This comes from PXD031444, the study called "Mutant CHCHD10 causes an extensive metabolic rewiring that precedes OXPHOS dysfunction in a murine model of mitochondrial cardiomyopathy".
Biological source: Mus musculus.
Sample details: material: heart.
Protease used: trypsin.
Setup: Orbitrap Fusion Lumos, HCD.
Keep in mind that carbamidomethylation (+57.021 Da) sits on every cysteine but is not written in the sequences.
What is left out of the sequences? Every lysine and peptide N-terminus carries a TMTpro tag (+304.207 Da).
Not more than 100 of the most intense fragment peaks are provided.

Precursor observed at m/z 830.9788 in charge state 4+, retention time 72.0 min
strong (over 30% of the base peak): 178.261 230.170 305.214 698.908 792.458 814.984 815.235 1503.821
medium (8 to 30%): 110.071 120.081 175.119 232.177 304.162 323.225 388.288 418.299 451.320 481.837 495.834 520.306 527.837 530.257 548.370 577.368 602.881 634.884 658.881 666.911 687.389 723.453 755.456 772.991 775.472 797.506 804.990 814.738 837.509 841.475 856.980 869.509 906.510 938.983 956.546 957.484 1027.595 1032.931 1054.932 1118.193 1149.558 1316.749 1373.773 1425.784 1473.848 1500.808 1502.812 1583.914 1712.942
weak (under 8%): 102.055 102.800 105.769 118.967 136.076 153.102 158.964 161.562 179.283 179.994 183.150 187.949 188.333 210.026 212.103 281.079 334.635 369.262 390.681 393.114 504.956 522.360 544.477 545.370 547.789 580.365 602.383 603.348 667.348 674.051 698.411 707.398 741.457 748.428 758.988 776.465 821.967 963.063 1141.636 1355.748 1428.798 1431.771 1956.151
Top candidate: KM[Oxidation]GLVDQLVEPLGPGIKSPEER
Est. probability: 90%
Other possibilities: none found
PTMs: oxidation on M2 | Monoisotopic mass: 3319.8995 Da | Error: -4.0 ppm | Bonds covered: 13 of 21 | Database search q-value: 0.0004 | From protein: Trifunctional enzyme subunit alpha, mitochondrial (Hadha, Q8BMS1) | Residues: 214-235 | Taxon: Mus musculus | Observed mass: 3319.886 Da
Ions assigned:
- 102.06: imm(E)
- 175.12: y1
- 212.10: int. GPG
- 304.16: y2
- 305.21: tag ion
- 369.26: b1²⁺
- 527.84: b4²⁺
- 530.26: y4
- 577.37: b5²⁺
- 634.88: b6²⁺
- 658.88: y9²⁺
- 687.39: y10²⁺
- 698.91: b7²⁺
- 755.46: b8²⁺
- 792.46: y12²⁺
- 804.99: b9²⁺
- 814.98: precursor-CH4SO⁴⁺
- 815.24: precursor-CH4SO⁴⁺+i
- 856.98: y13²⁺
- 869.51: b10²⁺
- 906.51: y14²⁺
- 963.06: y15²⁺
- 1316.75: y9
- 1355.75: y10-H2O
- 1373.77: y10
- 1583.91: y12
- 1712.94: y13